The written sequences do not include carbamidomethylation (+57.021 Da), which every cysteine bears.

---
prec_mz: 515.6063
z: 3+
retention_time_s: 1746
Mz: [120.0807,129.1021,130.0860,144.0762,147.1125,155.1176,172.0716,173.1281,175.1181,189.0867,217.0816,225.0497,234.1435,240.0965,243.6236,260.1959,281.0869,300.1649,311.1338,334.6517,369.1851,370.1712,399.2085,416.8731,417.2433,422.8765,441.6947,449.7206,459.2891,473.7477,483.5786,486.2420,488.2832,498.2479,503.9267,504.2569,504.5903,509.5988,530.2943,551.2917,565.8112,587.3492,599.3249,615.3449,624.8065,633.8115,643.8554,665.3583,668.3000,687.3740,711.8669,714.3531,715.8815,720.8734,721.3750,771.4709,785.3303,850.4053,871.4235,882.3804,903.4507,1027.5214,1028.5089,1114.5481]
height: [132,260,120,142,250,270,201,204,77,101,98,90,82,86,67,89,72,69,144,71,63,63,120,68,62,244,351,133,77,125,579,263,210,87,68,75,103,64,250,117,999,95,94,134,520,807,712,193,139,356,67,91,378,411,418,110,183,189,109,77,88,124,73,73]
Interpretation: NGSGVALERSEANIK, high
Mods: none; Molecular formula: C63H109N21O24; Precursor mass error: +1.1 ppm; Bond coverage: 10 of 14; Order not shown by the fragments: E8-S10, E11-N13
Annotation: 129.1021: y1-H2O+, 130.0860: y1-NH3+, 144.0762: a2+, 147.1125: y1+, 172.0716: b2+, 260.1959: y2+, 473.7477: y8++, 486.2420: b10++, 509.5988: prec-H2O+++, 530.2943: y9++, 565.8112: y10++, 615.3449: y11++, 643.8554: y12++, 687.3740: y13++, 715.8815: y14++

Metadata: Organism of origin: Homo sapiens. The protein sample was treated with trypsin for digestion. Fragmentation type: HCD.